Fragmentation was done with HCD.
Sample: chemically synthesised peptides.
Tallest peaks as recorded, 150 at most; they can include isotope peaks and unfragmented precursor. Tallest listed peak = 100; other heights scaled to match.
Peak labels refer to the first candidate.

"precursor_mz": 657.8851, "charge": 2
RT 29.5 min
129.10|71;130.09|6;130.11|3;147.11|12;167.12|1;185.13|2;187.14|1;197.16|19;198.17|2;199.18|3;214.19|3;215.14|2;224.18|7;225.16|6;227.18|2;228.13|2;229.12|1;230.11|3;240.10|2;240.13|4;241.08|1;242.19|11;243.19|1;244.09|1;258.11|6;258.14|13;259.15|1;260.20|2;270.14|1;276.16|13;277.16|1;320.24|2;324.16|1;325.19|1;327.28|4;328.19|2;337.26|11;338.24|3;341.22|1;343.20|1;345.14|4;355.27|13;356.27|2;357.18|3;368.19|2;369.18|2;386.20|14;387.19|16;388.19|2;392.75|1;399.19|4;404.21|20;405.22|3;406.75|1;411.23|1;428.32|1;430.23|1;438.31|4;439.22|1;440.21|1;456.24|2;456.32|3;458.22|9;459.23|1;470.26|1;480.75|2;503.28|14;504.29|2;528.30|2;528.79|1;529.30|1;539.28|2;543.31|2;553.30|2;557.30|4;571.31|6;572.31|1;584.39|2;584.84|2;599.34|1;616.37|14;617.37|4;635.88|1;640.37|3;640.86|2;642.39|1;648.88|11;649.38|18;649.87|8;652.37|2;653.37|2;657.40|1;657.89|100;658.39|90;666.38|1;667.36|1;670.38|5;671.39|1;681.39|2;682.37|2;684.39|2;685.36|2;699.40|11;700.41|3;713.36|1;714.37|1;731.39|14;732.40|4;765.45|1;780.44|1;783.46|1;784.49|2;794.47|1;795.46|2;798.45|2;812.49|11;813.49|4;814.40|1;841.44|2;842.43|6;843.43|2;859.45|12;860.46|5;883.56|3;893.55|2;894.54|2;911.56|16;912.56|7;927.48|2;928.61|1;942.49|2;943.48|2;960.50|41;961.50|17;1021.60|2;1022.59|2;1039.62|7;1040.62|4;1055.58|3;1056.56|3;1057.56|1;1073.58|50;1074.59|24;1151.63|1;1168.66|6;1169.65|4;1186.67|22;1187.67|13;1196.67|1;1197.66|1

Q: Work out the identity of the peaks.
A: 147.11 is y1 +K, 276.16 is y2 +E, 404.21 is y3 +Q, 503.28 is y4 +V, 616.37 is y5 +L, 731.39 is y6 +D, 859.45 is y7 +Q, 430.23 is y7^2, 960.50 is y8 +T, 480.75 is y8^2, 1073.58 is y9 +L, 1186.67 is y10 +L, 242.19 is b2 +KL, 355.27 is b3 +L, 456.32 is b4 +T, 699.40 is b6 +QD, 812.49 is b7 +L, 406.75 is b7^2, 911.56 is b8 +V, 1039.62 is b9 +Q, 1168.66 is b10 +E, 584.84 is b10^2, 129.10 is y1-H2O, 130.09 is y1-NH3, 258.14 is y2-H2O, 386.20 is y3-H2O, 387.19 is y3-NH3, 599.34 is y5-NH3, 841.44 is y7-H2O, 842.43 is y7-NH3, 942.49 is y8-H2O, 943.48 is y8-NH3, 1055.58 is y9-H2O, 1056.56 is y9-NH3, 528.30 is y9-H2O^2, 224.18 is b2-H2O, 225.16 is b2-NH3, 337.26 is b3-H2O, 338.24 is b3-NH3, 438.31 is b4-H2O, 681.39 is b6-H2O, 682.37 is b6-NH3, 794.47 is b7-H2O, 795.46 is b7-NH3, 893.55 is b8-H2O, 1021.60 is b9-H2O, 1022.59 is b9-NH3, 1151.63 is b10-NH3, 214.19 is a2, 327.28 is a3, 428.32 is a4, 784.49 is a7, 883.56 is a8, 648.88 is parent-H2O^2, 649.38 is parent-NH3^2, 657.89 is parent^2, 187.14 is internal LT-CO, 199.18 is internal LL-CO, 215.14 is internal LT, 227.18 is internal LL, 228.13 is internal VQ, 229.12 is internal DL, 230.11 is internal TQ, 240.10 is internal QE-H2O, 244.09 is internal QD, 258.11 is internal QE, 325.19 is internal LTQ-H2O, 328.19 is internal DLV, 341.22 is internal LVQ, 343.20 is internal LTQ, 345.14 is internal TQD, 357.18 is internal QDL, 458.22 is internal LTQD, 470.26 is internal LVQE, 130.11 is y1-H2O iso1, 243.19 is b2 iso1, 259.15 is y2-H2O iso1, 277.16 is y2 iso1, 356.27 is b3 iso1, 388.19 is y3-NH3 iso1, 405.22 is y3 iso1, 459.23 is internal LTQD iso1, 504.29 is y4 iso1, 617.37 is y5 iso1, 649.87 is parent-NH3^2 iso1, 658.39 is parent^2 iso1, 700.41 is b6 iso1, 732.40 is y6 iso1, 813.49 is b7 iso1, 843.43 is y7-NH3 iso1, 860.46 is y7 iso1, 912.56 is b8 iso1, 961.50 is y8 iso1, 1040.62 is b9 iso1, 1057.56 is y9-NH3 iso1, 1074.59 is y9 iso1, 1169.65 is b10 iso1, 1187.67 is y10 iso1

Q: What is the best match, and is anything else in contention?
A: KLLTQDLVQEK - 99%

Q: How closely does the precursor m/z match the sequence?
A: Calculated m/z: 657.8850; error: +0.1 ppm.

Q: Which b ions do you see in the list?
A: b2, b3, b4, b6, b7, b8, b9 and b10.

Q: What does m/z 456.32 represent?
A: m/z 456.32 is labelled b4, which refers to the first 4 residues (KLLT), charge 1+.

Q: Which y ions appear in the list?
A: y1, y2, y3, y4, y5, y6, y7, y8, y9 and y10.